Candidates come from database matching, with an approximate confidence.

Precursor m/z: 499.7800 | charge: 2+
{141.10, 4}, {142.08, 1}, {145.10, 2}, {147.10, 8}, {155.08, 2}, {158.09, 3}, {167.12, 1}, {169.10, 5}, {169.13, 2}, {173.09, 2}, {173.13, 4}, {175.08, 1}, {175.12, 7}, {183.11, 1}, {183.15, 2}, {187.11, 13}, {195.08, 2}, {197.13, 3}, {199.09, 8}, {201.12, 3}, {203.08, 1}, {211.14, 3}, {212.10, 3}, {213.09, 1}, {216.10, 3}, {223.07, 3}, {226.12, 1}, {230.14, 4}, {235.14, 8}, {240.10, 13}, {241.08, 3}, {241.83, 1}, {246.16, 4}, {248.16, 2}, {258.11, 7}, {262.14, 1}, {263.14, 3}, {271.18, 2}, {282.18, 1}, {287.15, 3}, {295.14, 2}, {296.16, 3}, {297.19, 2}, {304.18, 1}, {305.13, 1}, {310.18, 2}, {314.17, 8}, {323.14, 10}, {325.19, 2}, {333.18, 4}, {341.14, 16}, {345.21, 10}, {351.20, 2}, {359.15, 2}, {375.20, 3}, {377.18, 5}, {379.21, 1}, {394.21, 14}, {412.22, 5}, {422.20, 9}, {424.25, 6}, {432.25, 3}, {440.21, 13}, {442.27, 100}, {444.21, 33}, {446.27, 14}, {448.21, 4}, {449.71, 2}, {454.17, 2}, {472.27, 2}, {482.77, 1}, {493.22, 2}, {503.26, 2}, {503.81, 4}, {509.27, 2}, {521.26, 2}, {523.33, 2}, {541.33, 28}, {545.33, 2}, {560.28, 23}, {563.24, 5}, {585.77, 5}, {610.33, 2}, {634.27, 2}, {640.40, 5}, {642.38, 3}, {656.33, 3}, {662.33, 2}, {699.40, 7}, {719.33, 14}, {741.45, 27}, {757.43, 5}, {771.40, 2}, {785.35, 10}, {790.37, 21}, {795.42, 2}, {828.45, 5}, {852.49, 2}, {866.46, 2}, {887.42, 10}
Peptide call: EQTVVPPTK, near certain
Modified residues: none | Formula: C44H75N11O15 | Monoisotopic mass: 997.5444 Da | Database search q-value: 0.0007 | Observed mass: 997.545 Da | Stretches of unproven order: E1-Q2, T8-K9
Fragment annotation: 442.27 = y_4 | 541.33 = y_5 | 741.45 = y_7 | 341.14 = b_3-H2O | 440.21 = b_4-H2O | 240.10 = b_2-H2O | 345.21 = y_3 | 258.11 = b_2 | 424.25 = y_4-H2O | 640.40 = y_6 | 296.16 = int PPT | 241.08 = b_2-NH3 | 359.15 = b_3 | 248.16 = y_2 | 523.33 = y_5-H2O | 852.49 = y_8-NH3

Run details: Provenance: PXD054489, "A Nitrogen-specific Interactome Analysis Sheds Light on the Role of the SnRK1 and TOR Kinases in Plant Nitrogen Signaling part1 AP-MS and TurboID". The sample comes from Arabidopsis thaliana. Recorded for this sample: strain: PSB-D cell culture; material: cell suspension culture cells. The proteins were cleaved with trypsin. Acquisition was done on Q Exactive.